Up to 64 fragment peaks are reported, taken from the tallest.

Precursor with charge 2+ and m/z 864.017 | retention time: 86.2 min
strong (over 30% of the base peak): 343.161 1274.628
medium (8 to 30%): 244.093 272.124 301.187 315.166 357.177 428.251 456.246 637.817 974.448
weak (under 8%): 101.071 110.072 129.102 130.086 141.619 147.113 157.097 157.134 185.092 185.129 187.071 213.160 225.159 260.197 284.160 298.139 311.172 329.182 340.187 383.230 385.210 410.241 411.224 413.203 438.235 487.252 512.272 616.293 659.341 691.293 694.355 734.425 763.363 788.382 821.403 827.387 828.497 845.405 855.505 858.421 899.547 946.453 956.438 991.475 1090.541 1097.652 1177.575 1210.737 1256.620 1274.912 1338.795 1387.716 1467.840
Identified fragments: 147.113 = y1 +K, 260.197 = y2 +I, 828.497 = b7, 899.547 = b8 +A, 1097.652 = b10 +PT, 1210.737 = b11 +I, 1338.795 = b12 +Q, 1467.840 = b13 +E, 734.425 = b13++, 129.102 = y1-H2O, 130.086 = y1-NH3, 855.505 = parent-NH3++, 101.071 = imm Q
Proposed sequence: VRVIVNFAPTIQEIK
Confidence: 0.90
Modifications: none
Formula: C80H135N21O21
Theoretical neutral mass: 1726.0141 Da
Explained intensity: 9%
Bonds covered: 7 of 14
Organism: Mus musculus
Neutral mass: 1726.019 Da

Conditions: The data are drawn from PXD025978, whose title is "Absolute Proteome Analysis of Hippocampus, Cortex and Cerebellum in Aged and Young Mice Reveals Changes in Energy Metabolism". The biological source of the sample is Mus musculus. Experimental condition: strain: C57BL/10J; extract: SDS lysate, MED FASP LysC and trypsin digest. Proteins were proteolysed with trypsin. Recorded with HCD fragmentation (instrument: Q Exactive HF).